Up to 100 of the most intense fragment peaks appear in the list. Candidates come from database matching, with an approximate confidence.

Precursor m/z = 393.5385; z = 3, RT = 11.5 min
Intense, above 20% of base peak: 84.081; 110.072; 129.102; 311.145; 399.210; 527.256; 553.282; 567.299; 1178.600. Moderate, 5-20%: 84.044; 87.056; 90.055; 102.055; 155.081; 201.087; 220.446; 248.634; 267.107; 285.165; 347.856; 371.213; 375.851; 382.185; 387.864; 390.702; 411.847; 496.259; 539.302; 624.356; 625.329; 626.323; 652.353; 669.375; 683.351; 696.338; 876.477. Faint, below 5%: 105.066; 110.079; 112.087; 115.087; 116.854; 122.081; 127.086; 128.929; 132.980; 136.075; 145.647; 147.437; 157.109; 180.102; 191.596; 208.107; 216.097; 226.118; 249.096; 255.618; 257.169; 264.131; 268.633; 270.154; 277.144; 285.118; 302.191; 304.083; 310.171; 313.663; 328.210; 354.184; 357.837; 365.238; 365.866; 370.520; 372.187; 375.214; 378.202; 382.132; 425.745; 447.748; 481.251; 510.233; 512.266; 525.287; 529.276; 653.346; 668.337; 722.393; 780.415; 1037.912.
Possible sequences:
1. RQNPGVKNEH [0.99]
Mass error: -1.3 ppm; Explained intensity: 66%; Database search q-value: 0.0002; Protein: Protein transport protein Sec16A (SEC16A, O15027); Residues: 318-327; Species: Homo sapiens; Neutral mass: 1177.594 Da
Labelled peaks: 84.04 = immonium E-H2O, 84.08 = immonium K-NH3, 87.06 = immonium N, 102.06 = immonium E, 110.07 = immonium H, 112.09 = immonium R-NH3, 127.09 = internal PG-CO, 155.08 = internal PG, 191.60 = b3-NH3^2, 248.63 = b4^2, 255.62 = y4-NH3^2, 257.17 = a2, 264.13 = y4^2, 267.11 = y2-H2O, 268.63 = b5-NH3^2, 277.14 = b5^2, 285.12 = y2, 285.17 = b2, 313.66 = y5^2, 371.21 = a3, 372.19 = internal KNE, 382.13 = y3-NH3, 382.19 = b3-NH3, 387.86 = precursor-NH3^3, 390.70 = y7^2, 399.21 = b3, 447.75 = b8^2, 496.26 = b4, 510.23 = y4-NH3, 512.27 = b9^2, 525.29 = a5, 527.26 = y4, 553.28 = b5, 624.36 = a6, 625.33 = internal PGVKNE, 626.32 = y5, 652.35 = b6, 683.35 = y6, 876.48 = b8-H2O, 1178.60 = precursor

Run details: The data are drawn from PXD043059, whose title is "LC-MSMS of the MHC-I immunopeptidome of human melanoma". Organism of origin: Homo sapiens. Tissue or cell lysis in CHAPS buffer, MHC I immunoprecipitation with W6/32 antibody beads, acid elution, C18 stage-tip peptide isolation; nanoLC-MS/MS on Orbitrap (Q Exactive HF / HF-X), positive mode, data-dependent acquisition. Sample details: extract: MHC class I immunoprecipitated peptides. Note that the peptides were measured with no protease digestion.